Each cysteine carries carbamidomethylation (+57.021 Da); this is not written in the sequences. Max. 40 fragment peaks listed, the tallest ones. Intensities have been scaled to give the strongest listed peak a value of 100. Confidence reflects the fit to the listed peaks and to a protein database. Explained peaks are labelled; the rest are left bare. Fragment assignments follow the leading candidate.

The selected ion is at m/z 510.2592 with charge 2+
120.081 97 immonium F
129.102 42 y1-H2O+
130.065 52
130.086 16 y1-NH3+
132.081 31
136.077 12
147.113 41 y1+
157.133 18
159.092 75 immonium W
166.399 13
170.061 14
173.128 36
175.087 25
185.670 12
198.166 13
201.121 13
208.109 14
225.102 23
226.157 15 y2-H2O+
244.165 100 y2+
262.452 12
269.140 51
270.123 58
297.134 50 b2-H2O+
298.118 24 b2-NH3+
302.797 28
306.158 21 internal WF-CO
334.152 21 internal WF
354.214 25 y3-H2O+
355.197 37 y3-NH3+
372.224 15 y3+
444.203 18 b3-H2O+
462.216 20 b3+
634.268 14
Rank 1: QWFWQPK (prob. 95%)
Calculated mass: 1018.5025 Da; Mass error: +1.3 ppm; Protein match: Oligopeptide ABC transporter, ATP-binding protein (oppF, B4EXA6); Position in protein: 29-35; Taxon: Proteus mirabilis; Order taken from the database: Q1-F3

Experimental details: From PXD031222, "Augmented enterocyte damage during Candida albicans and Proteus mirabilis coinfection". Species listed for the study: Candida albicans and Proteus mirabilis HI4320. Proteolysis: trypsin. For these measurements the instrument was Q Exactive HF.